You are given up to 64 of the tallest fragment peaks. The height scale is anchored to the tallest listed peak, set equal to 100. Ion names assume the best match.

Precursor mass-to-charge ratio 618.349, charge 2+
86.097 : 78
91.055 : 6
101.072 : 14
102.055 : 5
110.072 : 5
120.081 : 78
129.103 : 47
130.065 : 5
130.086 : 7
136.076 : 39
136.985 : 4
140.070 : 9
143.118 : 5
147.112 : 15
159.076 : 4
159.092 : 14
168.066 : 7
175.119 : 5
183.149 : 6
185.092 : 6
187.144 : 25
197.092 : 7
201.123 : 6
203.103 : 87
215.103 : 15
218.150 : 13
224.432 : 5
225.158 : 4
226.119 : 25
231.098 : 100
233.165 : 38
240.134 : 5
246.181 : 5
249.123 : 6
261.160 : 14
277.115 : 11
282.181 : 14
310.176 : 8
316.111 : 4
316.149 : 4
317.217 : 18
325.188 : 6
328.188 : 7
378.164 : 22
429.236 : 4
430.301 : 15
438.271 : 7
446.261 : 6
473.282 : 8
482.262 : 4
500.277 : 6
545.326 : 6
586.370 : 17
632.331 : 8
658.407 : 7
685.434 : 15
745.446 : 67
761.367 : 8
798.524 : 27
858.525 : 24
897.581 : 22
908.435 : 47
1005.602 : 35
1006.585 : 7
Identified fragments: 147.112 y1 +K, 246.181 y2 +V, 317.217 y3 +A, 430.301 y4 +L, 545.326 y5 +D, 658.407 y6 +L, 745.446 y7 +S, 858.525 y8 +L, 1005.602 y9 +F, 231.098 b2 +TE, 378.164 b3 +F, 129.103 y1-18, 130.086 y1-17, 203.103 a2, 201.123 internal LS, 233.165 internal FL-28, 249.123 internal EF-28, 261.160 internal FL, 277.115 internal EF, 316.149 internal SLD, 429.236 internal LSLD, 86.097 L/I immonium, 102.055 E immonium, 120.081 F immonium
Best match: TEFLSLDLAVK
Estimated probability: 99%
PTMs: none | Calculated monoisotopic mass: 1234.6809 Da | Bond coverage: 9 of 10 | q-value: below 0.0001 | Stretches of unproven order: T1-E2

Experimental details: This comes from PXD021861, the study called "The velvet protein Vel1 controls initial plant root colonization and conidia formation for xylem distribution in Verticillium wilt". organism=Verticillium dahliae JR2. The protein sample was treated with trypsin for digestion. Instrument | Q Exactive HF. The peak lists were processed by MaxQuant, which moves fragments of known charge to their 1+ m/z.